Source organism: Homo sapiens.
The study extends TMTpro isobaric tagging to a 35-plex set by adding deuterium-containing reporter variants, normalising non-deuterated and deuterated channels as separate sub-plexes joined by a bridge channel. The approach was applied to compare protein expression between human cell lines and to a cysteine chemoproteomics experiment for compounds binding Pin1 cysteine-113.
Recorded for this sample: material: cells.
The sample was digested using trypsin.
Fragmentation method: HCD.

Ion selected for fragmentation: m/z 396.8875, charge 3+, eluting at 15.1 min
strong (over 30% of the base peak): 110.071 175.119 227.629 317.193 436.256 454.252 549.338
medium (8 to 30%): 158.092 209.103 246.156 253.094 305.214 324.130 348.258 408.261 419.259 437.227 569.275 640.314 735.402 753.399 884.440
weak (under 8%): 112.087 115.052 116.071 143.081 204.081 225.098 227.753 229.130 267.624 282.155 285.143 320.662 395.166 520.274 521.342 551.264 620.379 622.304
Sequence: [TMTpro]-MLADHAAR (near certain)
Modifications: a TMTpro tag on the N-terminus | Theoretical neutral mass: 1187.6406 Da | Matched intensity: 90% | Bond coverage: 7 of 7 | Source protein: Exportin-1 (XPO1, O14980) | Species: Homo sapiens | Observed mass: 1187.641 Da | Order not shown by the fragments: none
Peak assignments: {"imm. H": 110.071, "b1": 436.256, "y4": 454.252, "y3": 317.193, "b2": 549.338, "y4++": 227.629, "y1": 175.119, "b4": 735.402, "y7": 753.399, "y6": 640.314, "y5": 569.275, "y2": 246.156, "tag ion": 305.214, "a1": 408.261, "int HA": 209.103, "int ADH": 324.130, "int DH": 253.094, "y1-NH3": 158.092, "y4-NH3": 437.227, "int DH-CO": 225.098, "a2": 521.342, "y2-NH3": 229.130, "b3": 620.379, "int ADHA": 395.166, "int AA": 143.081, "imm. R-NH3": 112.087, "y6++": 320.662, "y6-H2O": 622.304, "y5++": 285.143, "y5-H2O": 551.264}